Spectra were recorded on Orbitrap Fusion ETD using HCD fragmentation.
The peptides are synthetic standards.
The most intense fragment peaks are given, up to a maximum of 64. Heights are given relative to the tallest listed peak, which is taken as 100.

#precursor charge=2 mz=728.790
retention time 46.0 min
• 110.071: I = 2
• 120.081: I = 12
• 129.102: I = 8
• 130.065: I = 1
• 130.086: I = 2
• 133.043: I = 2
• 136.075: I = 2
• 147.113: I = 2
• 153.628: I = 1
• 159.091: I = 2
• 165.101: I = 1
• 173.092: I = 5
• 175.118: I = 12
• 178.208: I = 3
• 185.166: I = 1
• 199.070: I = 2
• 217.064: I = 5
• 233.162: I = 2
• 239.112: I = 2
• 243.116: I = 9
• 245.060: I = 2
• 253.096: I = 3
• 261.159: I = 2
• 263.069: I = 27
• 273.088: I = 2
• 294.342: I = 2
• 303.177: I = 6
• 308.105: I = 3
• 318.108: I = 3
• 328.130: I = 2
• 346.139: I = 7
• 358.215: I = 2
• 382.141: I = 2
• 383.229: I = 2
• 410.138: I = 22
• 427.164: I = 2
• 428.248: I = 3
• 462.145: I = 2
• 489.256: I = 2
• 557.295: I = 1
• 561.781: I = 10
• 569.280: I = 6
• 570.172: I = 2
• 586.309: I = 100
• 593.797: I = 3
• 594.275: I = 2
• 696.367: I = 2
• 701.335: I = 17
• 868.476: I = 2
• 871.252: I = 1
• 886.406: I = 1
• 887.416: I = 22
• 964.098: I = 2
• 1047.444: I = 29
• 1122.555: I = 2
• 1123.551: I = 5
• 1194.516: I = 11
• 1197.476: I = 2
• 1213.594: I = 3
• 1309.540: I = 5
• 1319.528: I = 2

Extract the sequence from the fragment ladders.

Since the precursor at m/z 728.790 has charge 2+, its neutral mass is 1455.565 Da.

From the C-terminus, the y series, with water plus one proton (19.018) as its origin:
y1 175.118: +156.100 = R
y2 303.177: +128.059 = Q
y3 489.256: +186.079 = W
y4 586.309: +97.053 = P
y5 701.335: +115.026 = D
y6 887.416: +186.081 = W
y7 1047.444: +160.028 = C(+57.02)
y8 1194.516: +147.072 = F
y9 1309.540: +115.024 = D
Delta mass, final y ion to intact peptide (MH+): 147.03 = M(+15.99)

b ions in order from the N-terminus, measured from a proton (1.007):
b2 263.069: +262.062 = maybe D + M(+15.99), or M + M; order not shown
b3 410.138: +147.069 = F
b4 570.172: +160.034 = C(+57.02)

We match the spectrum to M[Oxidation]DFC[Carbamidomethyl]WDPWQR, calculated mass 1455.570 Da.

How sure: near certain
Assigned peaks:
120.081 F immonium
133.043 C(cam) immonium
159.091 W immonium
175.118 y1
199.070 b2-CH4SO
245.060 b2-H2O
263.069 b2
303.177 y2
308.105 internal FC[Carbamidomethyl]
346.139 b3-CH4SO
382.141 a3
410.138 b3
462.145 internal C[Carbamidomethyl]WD
489.256 y3
569.280 y4-NH3
570.172 b4
586.309 y4
701.335 y5
887.416 y6
1047.444 y7
1194.516 y8
1309.540 y9